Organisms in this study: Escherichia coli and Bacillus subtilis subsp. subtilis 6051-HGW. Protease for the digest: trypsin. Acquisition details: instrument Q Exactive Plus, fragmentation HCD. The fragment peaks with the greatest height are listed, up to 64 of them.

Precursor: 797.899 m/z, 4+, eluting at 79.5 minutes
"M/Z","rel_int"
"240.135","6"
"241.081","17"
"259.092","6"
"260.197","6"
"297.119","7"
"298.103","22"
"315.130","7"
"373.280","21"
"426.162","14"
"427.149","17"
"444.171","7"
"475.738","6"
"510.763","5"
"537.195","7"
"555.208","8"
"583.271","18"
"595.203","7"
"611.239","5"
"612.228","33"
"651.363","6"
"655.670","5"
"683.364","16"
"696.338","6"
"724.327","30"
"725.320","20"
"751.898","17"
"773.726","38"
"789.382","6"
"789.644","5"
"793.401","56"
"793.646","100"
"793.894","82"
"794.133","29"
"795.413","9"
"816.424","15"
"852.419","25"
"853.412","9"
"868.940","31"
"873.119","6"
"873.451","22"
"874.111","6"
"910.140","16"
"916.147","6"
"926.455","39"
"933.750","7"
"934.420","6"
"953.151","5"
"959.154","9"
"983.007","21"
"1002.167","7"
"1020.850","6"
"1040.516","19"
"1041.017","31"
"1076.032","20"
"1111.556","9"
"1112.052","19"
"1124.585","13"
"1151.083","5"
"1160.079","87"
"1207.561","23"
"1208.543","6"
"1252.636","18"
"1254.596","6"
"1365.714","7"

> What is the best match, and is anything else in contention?
QGEEQGLKPAADLDFSHIQSEKEYDLLK [0.99]

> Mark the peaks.
793.646 parent-NH3++++ | 1160.079 y20++ | 793.894 parent-NH3++++ isotope | 793.401 parent-H2O++++ | 926.455 y15++ | 773.726 y20+++ | 612.228 b6-NH3 | 1041.017 y17++ isotope | 868.940 y14++ | 724.327 b7-H2O | 852.419 b8-H2O | 1207.561 b12-NH3 | 298.103 b3-NH3 | 983.007 y16++ | 373.280 y3 | 725.320 b7-NH3 | 1076.032 y18++ | 1040.516 y17++ | 1112.052 y19++ isotope | 1252.636 y10 | 583.271 PAADLD internal | 427.149 b4-NH3 | 751.898 y12++ | 241.081 EE-H2O internal | 683.364 y11++ | 816.424 y21+++ | 426.162 b4-H2O | 1124.585 y9 | 795.413 y13++ | 1111.556 y19++ | 853.412 b8-NH3 | 555.208 b5-NH3 | 315.130 b3 | 444.171 b4 | 297.119 b3-H2O | 1365.714 y11 | 873.119 y23+++ | 240.135 PAA internal | 260.197 y2 | 1020.850 y27+++ | 475.738 b9-NH3++ | 259.092 EE internal | 651.363 y5 | 655.670 y16+++ | 1151.083 y20-H2O++ | 510.763 b10-H2O++ | 611.239 b6-H2O

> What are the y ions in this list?
y2, y3, y5, y9, y10, y11, y12, y13, y14, y15, y16, y17, y18, y19, y20, y21, y23 and y27.